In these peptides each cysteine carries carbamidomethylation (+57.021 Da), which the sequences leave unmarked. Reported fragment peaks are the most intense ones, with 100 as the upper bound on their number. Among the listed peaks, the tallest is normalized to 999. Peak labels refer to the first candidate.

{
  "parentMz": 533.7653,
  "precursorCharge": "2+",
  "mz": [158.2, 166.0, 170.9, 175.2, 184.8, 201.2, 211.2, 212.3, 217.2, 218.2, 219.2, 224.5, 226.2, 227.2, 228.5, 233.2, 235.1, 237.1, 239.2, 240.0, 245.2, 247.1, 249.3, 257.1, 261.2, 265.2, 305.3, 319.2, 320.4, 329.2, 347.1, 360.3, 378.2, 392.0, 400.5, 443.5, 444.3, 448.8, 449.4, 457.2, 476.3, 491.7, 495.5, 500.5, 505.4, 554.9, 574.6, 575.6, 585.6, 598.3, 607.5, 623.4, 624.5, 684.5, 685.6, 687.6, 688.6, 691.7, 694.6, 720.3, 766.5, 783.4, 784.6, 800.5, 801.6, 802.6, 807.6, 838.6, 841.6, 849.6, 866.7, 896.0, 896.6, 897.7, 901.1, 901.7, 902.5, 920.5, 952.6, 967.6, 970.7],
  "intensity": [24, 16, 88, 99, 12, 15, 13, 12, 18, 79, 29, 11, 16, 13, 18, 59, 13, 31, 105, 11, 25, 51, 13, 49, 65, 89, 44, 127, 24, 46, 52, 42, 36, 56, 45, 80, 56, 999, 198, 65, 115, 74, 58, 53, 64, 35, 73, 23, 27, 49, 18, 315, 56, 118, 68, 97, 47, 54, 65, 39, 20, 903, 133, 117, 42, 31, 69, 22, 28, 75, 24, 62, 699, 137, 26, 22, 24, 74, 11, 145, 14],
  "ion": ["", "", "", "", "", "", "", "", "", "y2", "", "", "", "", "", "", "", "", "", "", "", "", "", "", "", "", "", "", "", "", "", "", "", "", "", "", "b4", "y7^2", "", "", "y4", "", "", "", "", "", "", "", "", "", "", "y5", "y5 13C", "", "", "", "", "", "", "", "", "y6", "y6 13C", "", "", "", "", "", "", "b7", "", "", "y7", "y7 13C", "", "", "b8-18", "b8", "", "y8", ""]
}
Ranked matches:
* VAICFEEAK [99%]
Modifications: only the fixed ones
Formula: C47H75N11O15S
Calculated mass: 1065.5165 Da
Precursor error: -0.4 ppm
Matched intensity: 55%
Backbone bonds with an ion: 7 of 8
Source protein: UDP-N-acetylglucosamine--N-acetylmuramyl-(pentapeptide) pyrophosphoryl-undecaprenol N-acetylglucosamine transferase (murG, P37585)
Neutral mass: 1065.516 Da
Stretches of unproven order: none

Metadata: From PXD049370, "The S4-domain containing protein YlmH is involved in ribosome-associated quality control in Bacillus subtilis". The sample material stems from Bacillus subtilis subsp. subtilis str. 168. The sample: strain: 168; material: cells; medium: LB; extract: anti-FLAG affinity pull-down, in-gel tryptic digest. For digestion, trypsin was used. Which instrument? Q Exactive Plus. Fragment m/z values are accurate only to about 0.5.